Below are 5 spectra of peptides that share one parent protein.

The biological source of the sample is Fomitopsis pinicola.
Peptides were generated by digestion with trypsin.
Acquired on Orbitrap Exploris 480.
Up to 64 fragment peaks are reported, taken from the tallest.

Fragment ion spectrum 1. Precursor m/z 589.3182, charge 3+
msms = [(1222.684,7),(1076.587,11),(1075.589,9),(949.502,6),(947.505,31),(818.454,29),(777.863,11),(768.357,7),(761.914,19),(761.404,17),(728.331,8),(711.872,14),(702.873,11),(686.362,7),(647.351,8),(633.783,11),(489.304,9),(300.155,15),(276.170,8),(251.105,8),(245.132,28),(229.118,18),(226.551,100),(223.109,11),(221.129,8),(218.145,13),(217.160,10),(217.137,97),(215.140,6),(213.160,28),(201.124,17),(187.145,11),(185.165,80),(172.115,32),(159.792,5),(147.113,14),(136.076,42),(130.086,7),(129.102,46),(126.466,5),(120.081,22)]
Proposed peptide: MIVEAFKESLETGLAK
Match confidence: 0.99
Peak labels: 147.113 [y1] | 489.304 [y5] | 818.454 [y8] | 947.505 [y9] | 1075.589 [y10] | 1222.684 [y11] | 647.351 [y12++] | 711.872 [y13++] | 761.404 [y14++] | 245.132 [b2] | 129.102 [y1-H2O] | 130.086 [y1-NH3] | 201.124 [y2-NH3] | 702.873 [y13-H2O++] | 217.137 [a2] | 300.155 [int. VEA] | 120.081 [immonium F] | 1076.587 [y10 13C]

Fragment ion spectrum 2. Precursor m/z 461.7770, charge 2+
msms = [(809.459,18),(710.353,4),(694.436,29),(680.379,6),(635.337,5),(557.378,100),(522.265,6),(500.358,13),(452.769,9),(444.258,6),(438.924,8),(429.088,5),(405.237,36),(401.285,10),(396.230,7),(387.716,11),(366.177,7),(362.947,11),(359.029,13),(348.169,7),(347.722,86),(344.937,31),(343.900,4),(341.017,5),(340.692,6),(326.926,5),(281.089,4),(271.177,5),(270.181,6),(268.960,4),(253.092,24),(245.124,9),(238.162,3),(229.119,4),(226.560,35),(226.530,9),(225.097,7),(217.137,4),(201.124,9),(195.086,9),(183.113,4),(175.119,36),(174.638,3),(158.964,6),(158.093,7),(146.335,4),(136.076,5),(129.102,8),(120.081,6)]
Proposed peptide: IDHGVLIR
Match confidence: 0.99
Peak labels: 175.119 [y1] | 401.285 [y3] | 500.358 [y4] | 557.378 [y5] | 694.436 [y6] | 347.722 [y6++] | 809.459 [y7] | 405.237 [y7++] | 229.119 [b2] | 366.177 [b3] | 522.265 [b5] | 158.093 [y1-NH3] | 271.177 [y2-NH3] | 396.230 [y7-H2O++] | 348.169 [b3-H2O] | 201.124 [a2] | 452.769 [precursor-H2O++] | 195.086 [int. HG] | 225.097 [int. DH-CO] | 253.092 [int. DH] | 270.181 [int. GVL]

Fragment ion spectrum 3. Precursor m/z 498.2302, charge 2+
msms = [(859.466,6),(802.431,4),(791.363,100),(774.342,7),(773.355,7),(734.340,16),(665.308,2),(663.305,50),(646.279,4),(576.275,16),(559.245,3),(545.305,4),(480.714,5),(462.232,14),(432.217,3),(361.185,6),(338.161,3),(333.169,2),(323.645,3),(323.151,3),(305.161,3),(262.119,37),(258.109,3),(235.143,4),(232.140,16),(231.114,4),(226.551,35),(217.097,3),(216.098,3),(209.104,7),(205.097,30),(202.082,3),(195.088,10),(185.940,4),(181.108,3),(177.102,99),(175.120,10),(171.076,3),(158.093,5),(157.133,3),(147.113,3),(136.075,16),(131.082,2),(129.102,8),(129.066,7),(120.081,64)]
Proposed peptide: GFGASNTEGR
Match confidence: 0.99
Peak labels: 175.120 [y1] | 232.140 [y2] | 361.185 [y3] | 462.232 [y4] | 576.275 [y5] | 663.305 [y6] | 734.340 [y7] | 791.363 [y8] | 205.097 [b2] | 262.119 [b3] | 158.093 [y1-NH3] | 559.245 [y5-NH3] | 646.279 [y6-NH3] | 323.151 [y6-H2O++] | 323.645 [y6-NH3++] | 773.355 [y8-H2O] | 774.342 [y8-NH3] | 177.102 [a2] | 129.066 [int. GA] | 202.082 [int. SN] | 216.098 [int. NT] | 120.081 [immonium F]

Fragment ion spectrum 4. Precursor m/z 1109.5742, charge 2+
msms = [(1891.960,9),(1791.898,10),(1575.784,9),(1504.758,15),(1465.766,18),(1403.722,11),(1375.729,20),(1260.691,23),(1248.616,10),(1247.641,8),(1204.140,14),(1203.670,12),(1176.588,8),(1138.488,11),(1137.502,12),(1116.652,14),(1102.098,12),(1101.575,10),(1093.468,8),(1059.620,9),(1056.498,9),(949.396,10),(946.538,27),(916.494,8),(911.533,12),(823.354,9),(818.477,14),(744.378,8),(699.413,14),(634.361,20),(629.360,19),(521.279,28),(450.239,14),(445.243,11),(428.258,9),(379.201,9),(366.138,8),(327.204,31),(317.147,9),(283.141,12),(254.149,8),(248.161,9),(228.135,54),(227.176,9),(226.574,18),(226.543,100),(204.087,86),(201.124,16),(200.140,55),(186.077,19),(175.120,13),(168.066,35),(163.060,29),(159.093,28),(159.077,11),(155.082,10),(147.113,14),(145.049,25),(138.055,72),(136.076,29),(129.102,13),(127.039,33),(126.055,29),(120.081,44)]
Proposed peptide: NIVTTNAEDGSGIGAAIIAAMTK
Match confidence: 0.99
Peak labels: 147.113 [y1] | 248.161 [y2] | 379.201 [y3] | 450.239 [y4] | 521.279 [y5] | 634.361 [y6] | 818.477 [y8] | 946.538 [y10] | 1059.620 [y11] | 1116.652 [y12] | 1203.670 [y13] | 1260.691 [y14] | 1375.729 [y15] | 1504.758 [y16] | 1575.784 [y17] | 1891.960 [y20] | 228.135 [b2] | 327.204 [b3] | 428.258 [b4] | 129.102 [y1-H2O] | 744.378 [y16-NH3++] | 200.140 [a2] | 317.147 [int. TTN]

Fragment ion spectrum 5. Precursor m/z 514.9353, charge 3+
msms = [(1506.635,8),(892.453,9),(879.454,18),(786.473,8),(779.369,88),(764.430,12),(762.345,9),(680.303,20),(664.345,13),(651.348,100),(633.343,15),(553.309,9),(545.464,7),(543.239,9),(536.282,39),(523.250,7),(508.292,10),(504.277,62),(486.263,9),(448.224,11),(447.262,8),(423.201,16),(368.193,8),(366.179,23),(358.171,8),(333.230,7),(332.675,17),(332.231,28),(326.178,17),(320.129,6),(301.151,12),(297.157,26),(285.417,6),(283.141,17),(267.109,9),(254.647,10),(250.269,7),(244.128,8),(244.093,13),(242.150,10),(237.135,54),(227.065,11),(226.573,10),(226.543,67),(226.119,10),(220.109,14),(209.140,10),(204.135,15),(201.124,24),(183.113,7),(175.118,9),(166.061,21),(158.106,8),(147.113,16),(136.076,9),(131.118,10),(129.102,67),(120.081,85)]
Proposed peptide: VHEGLQDIFGDKGK
Match confidence: 0.99
Peak labels: 147.113 [y1] | 204.135 [y2] | 332.231 [y3] | 447.262 [y4] | 504.277 [y5] | 651.348 [y6] | 326.178 [y6++] | 764.430 [y7] | 879.454 [y8] | 237.135 [b2] | 366.179 [b3] | 423.201 [b4] | 536.282 [b5] | 664.345 [b6] | 332.675 [b6++] | 779.369 [b7] | 892.453 [b8] | 129.102 [y1-H2O] | 158.106 [y3-NH3++] | 486.263 [y5-H2O] | 244.128 [y5-NH3++] | 633.343 [y6-H2O] | 762.345 [b7-NH3] | 209.140 [a2] | 508.292 [a5] | 242.150 [int. LQ] | 244.093 [int. QD] | 267.109 [int. HE] | 301.151 [int. GDK] | 358.171 [int. GDKG] | 120.081 [immonium F]

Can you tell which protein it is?
Phosphotransferase (FOMPIDRAFT_1023050, S8EAM8, Fomitopsis schrenkii).

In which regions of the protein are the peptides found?
MIVEAFKESLETGLAK (59-74), IDHGVLIR (184-191), GFGASNTEGR (195-204), VHEGLQDIFGDKGK (449-462), NIVTTNAEDGSGIGAAIIAAMTK (463-485).

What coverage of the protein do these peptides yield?
They cover 71 of 496 residues (14%).